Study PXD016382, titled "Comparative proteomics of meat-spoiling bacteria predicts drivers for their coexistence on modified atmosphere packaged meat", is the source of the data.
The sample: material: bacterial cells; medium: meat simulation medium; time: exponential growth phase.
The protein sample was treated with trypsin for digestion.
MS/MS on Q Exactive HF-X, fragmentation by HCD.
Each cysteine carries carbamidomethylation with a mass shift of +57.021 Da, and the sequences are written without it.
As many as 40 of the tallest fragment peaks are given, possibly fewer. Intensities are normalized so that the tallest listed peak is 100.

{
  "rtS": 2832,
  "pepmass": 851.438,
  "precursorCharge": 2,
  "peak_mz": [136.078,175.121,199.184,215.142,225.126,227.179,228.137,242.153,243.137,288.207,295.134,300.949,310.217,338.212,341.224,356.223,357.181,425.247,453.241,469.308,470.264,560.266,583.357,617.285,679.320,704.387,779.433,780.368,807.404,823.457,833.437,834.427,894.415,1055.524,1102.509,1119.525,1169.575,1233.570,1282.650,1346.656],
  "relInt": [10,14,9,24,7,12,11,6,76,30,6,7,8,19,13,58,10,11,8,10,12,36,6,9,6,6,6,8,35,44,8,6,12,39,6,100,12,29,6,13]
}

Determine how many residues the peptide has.
Peptide length = 14 residues.

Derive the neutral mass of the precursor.
In daltons, 1700.861, from (m/z − 1.00728) × 2.

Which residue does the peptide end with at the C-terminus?
R, that is, arginine.

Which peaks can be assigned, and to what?
y9 = 1119.525, b2 = 243.137, b3 = 356.223, y9-CH4SO = 1055.524, y9^2 = 560.266, y2 = 288.207, y10 = 1233.570, a2 = 215.142, b3-H2O = 338.212, y1 = 175.121, y11 = 1346.656, internal-ILN = 341.224, internal-LI = 227.179, y10-CH4SO = 1169.575, y7 = 894.415, internal-LN = 228.137, b4 = 469.308, internal-LI-CO = 199.184, y10^2 = 617.285, y6 = 780.368, b2-H2O = 225.126, y11-CH4SO = 1282.650, b5 = 583.357, y9-NH3 = 1102.509, y5 = 679.320

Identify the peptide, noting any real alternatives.
* ELILNPQNTEM[Oxidation]DIR [0.99]

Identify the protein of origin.
Thymidylate kinase (tmk, A0AAW8R622, Carnobacterium divergens), residues 52 to 65.

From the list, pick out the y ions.
y1, y2, y5, y6, y7, y9, y10 and y11.

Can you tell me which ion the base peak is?
Ion: y9. m/z: 1119.525. Corresponds to the last 9 residues (PQNTEMDIR), charge 1+.

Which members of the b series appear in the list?
b2, b3, b4 and b5.